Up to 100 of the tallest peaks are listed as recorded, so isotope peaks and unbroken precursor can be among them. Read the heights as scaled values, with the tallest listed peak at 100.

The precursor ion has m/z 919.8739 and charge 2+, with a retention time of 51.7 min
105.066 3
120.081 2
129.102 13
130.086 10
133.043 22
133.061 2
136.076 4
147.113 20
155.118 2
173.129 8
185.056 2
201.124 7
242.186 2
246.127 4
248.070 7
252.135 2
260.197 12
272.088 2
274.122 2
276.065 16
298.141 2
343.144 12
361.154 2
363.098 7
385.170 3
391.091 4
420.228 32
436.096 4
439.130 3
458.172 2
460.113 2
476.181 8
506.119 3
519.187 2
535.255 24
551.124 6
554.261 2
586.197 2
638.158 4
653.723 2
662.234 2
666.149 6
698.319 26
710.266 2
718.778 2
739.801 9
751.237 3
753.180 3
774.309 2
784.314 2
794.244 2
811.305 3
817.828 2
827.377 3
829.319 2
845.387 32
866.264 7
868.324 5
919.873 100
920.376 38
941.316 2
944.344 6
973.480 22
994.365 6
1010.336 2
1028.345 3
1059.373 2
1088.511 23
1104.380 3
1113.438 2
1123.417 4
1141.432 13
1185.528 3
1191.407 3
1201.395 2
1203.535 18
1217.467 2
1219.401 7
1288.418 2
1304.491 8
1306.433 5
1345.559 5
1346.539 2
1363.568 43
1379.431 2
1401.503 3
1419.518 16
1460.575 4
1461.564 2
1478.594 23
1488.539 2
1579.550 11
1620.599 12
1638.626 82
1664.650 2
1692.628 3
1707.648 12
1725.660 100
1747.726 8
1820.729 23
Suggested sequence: LSC(cam)DC(cam)DDKFYDC(cam)LK
Certainty: high, 99%
Could also be: none in contention
Modified residues: carbamidomethylation on C3, carbamidomethylation on C5 and carbamidomethylation on C12
Chemical formula: C76H115N19O28S3
Bond coverage: 13 of 13
Neutral mass: 1837.733 Da
Order not fixed by the main ion series: none
Matched peaks:
| m/z | ion |
|---|---|
| 147.113 | y1 |
| 260.197 | y2 |
| 420.228 | y3 |
| 535.255 | y4 |
| 698.319 | y5 |
| 845.387 | y6 |
| 973.480 | y7 |
| 1088.511 | y8 |
| 1203.535 | y9 |
| 1363.568 | y10 |
| 1478.594 | y11 |
| 739.801 | y11 2+ |
| 1638.626 | y12 |
| 1725.660 | y13 |
| 201.124 | b2 |
| 361.154 | b3 |
| 476.181 | b4 |
| 751.237 | b6 |
| 866.264 | b7 |
| 994.365 | b8 |
| 1141.432 | b9 |
| 1304.491 | b10 |
| 1419.518 | b11 |
| 710.266 | b11 2+ |
| 1579.550 | b12 |
| 1692.628 | b13 |
| 129.102 | y1-H2O |
| 130.086 | y1-NH3 |
| 242.186 | y2-H2O |
| 827.377 | y6-H2O |
| 1185.528 | y9-H2O |
| 1345.559 | y10-H2O |
| 1346.539 | y10-NH3 |
| 1460.575 | y11-H2O |
| 811.305 | y12-NH3 2+ |
| 1707.648 | y13-H2O |
| 343.144 | b3-H2O |
| 458.172 | b4-H2O |
| 1123.417 | b9-H2O |
| 1401.503 | b11-H2O |
| 173.129 | a2 |
| 1113.438 | a9 |
| 1664.650 | a13 |
| 919.873 | parent 2+ |
| 246.127 | int. C(cam)L-CO |
| 248.070 | int. SC(cam) |
| 274.122 | int. C(cam)L |
| 276.065 | int. C(cam)D |
| 363.098 | int. SC(cam)D |
| 391.091 | int. DC(cam)D |
| 436.096 | int. C(cam)DC(cam) |
| 439.130 | int. YDC(cam) |
| 506.119 | int. DC(cam)DD |
| 519.187 | int. C(cam)DDK |
| 551.124 | int. C(cam)DC(cam)D |
| 554.261 | int. DKFY |
| 586.197 | int. FYDC(cam) |
| 120.081 | imm F |
| 133.043 | imm C(cam) |
| 136.076 | imm Y |
| 920.376 | parent 2+ iso1 |

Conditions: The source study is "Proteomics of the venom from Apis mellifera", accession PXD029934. Taxonomy: Apis mellifera. Proteo-transcriptomic and comparative genomic study of the origin of bee venom genes across hymenopteran genomes. This dataset holds a single shotgun proteomics run of crude honeybee venom used to validate transcriptome-predicted venom proteins. Conditions of this sample: material: crude venom. The enzyme used for digestion was trypsin. Acquisition instrument: Q Exactive HF-X.